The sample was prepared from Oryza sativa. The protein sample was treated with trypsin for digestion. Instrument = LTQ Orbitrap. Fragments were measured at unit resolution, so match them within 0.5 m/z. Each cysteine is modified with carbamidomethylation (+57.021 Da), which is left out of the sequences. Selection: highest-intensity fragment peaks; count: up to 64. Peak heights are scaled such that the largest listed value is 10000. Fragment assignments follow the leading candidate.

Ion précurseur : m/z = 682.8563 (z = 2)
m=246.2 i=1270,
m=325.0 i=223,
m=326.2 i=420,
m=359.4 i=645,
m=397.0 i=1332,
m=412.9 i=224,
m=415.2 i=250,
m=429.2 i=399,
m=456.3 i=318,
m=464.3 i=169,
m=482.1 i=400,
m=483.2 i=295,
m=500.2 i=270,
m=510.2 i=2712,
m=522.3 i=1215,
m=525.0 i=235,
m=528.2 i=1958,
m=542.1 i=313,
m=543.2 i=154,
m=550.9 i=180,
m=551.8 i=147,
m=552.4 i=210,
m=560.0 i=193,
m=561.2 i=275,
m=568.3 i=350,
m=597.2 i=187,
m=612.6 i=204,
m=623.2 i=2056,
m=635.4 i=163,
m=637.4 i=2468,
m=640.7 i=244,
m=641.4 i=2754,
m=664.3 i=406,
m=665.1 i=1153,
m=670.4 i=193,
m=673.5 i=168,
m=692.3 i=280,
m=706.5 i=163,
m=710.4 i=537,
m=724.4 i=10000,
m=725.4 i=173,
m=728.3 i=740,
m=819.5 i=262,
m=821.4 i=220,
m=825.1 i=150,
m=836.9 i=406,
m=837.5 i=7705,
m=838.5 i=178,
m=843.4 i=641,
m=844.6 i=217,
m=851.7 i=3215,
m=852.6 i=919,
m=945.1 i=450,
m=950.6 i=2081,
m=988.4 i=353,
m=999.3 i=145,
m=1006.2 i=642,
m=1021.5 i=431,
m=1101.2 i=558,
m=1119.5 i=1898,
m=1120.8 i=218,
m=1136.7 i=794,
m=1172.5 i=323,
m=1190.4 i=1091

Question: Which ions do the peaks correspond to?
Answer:
  246.2 y2
  326.2 b3-H2O
  359.4 y3
  397.0 b4-H2O
  415.2 b4
  500.2 a5
  510.2 b5-H2O
  522.3 y4
  528.2 b5
  623.2 b6-H2O
  637.4 y5
  641.4 b6
  710.4 b7-H2O
  724.4 y6
  725.4 y6 isotope
  728.3 b7
  819.5 y7-H2O
  837.5 y7
  838.5 y7 isotope
  843.4 b8
  950.6 y8
  988.4 b9-H2O
  1021.5 y9
  1119.5 b10
  1136.7 y10
  1172.5 b11-H2O
  1190.4 b11

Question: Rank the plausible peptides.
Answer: EVDALLSDYLAR, very strong, 99%

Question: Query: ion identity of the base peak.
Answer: The ion y6 accounts for m/z 724.4: the last 6 residues (SDYLAR), charge 1+.

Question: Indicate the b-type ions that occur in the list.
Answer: b4, b5, b6, b7, b8, b10 and b11.

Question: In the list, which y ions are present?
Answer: y2, y3, y4, y5, y6, y7, y8, y9 and y10.